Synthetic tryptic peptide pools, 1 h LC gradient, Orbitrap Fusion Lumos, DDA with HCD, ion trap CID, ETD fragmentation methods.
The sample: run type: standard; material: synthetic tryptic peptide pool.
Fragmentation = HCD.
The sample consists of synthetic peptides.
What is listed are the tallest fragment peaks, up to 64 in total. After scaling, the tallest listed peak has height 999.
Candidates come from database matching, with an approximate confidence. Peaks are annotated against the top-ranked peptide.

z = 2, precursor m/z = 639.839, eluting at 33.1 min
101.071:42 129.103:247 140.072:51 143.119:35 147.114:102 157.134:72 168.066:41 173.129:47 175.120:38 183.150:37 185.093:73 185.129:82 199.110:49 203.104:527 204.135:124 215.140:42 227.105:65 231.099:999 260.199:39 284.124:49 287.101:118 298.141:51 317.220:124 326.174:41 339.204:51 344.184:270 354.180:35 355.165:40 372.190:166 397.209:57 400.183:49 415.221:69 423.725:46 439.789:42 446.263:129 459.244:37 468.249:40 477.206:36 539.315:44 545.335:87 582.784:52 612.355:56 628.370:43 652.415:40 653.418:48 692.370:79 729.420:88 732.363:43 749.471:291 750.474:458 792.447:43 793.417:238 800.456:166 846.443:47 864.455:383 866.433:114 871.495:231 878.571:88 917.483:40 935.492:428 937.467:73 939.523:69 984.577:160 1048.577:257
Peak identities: y1 +K (147.114), y2 +G (204.135), y3 +L (317.220), y4 +E (446.263), y5 +V (545.335), y6 +M[Oxidation] (692.370), y7 +T (793.417), y7++ (397.209), y8 +A (864.455), y9 +A (935.492), y9++ (468.249), y10 +L (1048.577), b2 +TE (231.099), b3 +L (344.184), b4 +A (415.221), y1-H2O (129.103), y6-CH4SO (628.370), y7-CH4SO (729.420), y8-CH4SO (800.456), y8-H2O (846.443), y8-H2O++ (423.725), y9-CH4SO (871.495), y9-H2O (917.483), y9-H2O++ (459.244), y10-CH4SO (984.577), b3-H2O (326.174), a2 (203.104), LA-CO internal (157.134), LA internal (185.129), TM[Oxidation]VE internal (477.206)
Candidates:
1. TELAATM[Oxidation]VELGK, secure
Modified residues: oxidation on M7 | Molecular formula: C54H95N13O20S | Bond coverage: 10 of 11 | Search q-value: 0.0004